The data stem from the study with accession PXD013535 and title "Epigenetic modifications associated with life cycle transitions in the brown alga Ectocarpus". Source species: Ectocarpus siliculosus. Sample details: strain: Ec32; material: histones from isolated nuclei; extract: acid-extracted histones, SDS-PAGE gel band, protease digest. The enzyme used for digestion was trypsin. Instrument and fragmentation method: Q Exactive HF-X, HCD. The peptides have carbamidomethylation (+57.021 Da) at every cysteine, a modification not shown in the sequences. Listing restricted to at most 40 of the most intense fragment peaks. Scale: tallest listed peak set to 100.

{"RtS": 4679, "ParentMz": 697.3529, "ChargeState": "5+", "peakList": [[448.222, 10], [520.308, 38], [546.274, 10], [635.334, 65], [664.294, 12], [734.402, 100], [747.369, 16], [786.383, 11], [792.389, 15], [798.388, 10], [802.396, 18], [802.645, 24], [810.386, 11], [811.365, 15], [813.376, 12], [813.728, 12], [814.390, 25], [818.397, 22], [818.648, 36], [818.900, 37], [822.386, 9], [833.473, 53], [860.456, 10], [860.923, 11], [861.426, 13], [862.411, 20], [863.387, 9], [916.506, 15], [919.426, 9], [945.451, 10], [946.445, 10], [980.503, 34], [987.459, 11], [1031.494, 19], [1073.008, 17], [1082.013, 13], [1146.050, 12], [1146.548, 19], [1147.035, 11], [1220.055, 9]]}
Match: VINDNFGIKEALM(ox)TTVHAMTATQM(ox)VVDGTSKK
Conf.: very weak
Not ruled out: VINDNFGIKEALM(ox)TTVHAM(ox)TATQMVVDGTSKK [very weak]
Fragment ions under the best match: y5 520.308, y10-NH3++ 546.274, y6 635.334, y7 734.402, y15++ 792.389, y8 833.473, y16++ 860.923, y16++ 13C 861.426, y9-CH4SO 916.506, y9 980.503